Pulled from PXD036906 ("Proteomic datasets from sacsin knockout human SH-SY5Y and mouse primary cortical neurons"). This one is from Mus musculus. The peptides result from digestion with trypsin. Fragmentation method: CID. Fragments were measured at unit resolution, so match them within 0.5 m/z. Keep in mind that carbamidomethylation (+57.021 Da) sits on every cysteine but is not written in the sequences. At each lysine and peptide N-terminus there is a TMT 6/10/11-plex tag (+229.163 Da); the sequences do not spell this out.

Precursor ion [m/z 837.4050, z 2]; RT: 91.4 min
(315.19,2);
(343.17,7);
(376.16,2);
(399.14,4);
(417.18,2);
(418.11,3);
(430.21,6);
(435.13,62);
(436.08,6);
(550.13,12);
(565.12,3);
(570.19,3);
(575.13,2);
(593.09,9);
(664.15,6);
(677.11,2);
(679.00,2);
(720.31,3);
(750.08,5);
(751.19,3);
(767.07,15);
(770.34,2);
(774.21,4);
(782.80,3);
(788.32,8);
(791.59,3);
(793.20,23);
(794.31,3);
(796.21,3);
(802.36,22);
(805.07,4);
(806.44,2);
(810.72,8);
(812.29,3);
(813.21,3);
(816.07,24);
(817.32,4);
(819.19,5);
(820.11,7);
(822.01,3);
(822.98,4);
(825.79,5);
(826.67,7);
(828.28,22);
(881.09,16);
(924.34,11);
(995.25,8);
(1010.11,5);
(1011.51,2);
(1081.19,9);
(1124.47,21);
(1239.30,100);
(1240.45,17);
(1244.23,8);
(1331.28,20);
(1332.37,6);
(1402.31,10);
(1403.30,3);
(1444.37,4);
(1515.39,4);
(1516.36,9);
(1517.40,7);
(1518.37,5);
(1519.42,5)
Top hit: LSYAEMAEDYPR, 99%
Mods: only the fixed ones
Error: -0.9 ppm
Share of listed intensity explained: 65%
Cleavages seen: 10 of 11
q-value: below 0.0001
Residues whose order the peaks leave open: P11-R12
Fragment ions:
(315.19,2) n/a;
(343.17,7) n/a;
(376.16,2) n/a;
(399.14,4) n/a;
(417.18,2) n/a;
(418.11,3) n/a;
(430.21,6) n/a;
(435.13,62) y3;
(436.08,6) y3 isotope;
(550.13,12) y4;
(565.12,3) a3;
(570.19,3) n/a;
(575.13,2) b3-H2O;
(593.09,9) b3;
(664.15,6) b4;
(677.11,2) n/a;
(679.00,2) y5;
(720.31,3) n/a;
(750.08,5) y6;
(751.19,3) y6 isotope;
(767.07,15) n/a;
(770.34,2) n/a;
(774.21,4) n/a;
(782.80,3) n/a;
(788.32,8) n/a;
(791.59,3) n/a;
(793.20,23) b5;
(794.31,3) b5 isotope;
(796.21,3) n/a;
(802.36,22) n/a;
(805.07,4) n/a;
(806.44,2) n/a;
(810.72,8) n/a;
(812.29,3) n/a;
(813.21,3) n/a;
(816.07,24) n/a;
(817.32,4) n/a;
(819.19,5) n/a;
(820.11,7) n/a;
(822.01,3) n/a;
(822.98,4) n/a;
(825.79,5) n/a;
(826.67,7) n/a;
(828.28,22) parent-H2O++;
(881.09,16) y7;
(924.34,11) b6;
(995.25,8) b7;
(1010.11,5) y8;
(1011.51,2) n/a;
(1081.19,9) y9;
(1124.47,21) b8;
(1239.30,100) b9;
(1240.45,17) b9 isotope;
(1244.23,8) y10;
(1331.28,20) y11;
(1332.37,6) y11 isotope;
(1402.31,10) b10;
(1403.30,3) b10 isotope;
(1444.37,4) n/a;
(1515.39,4) n/a;
(1516.36,9) n/a;
(1517.40,7) n/a;
(1518.37,5) n/a;
(1519.42,5) n/a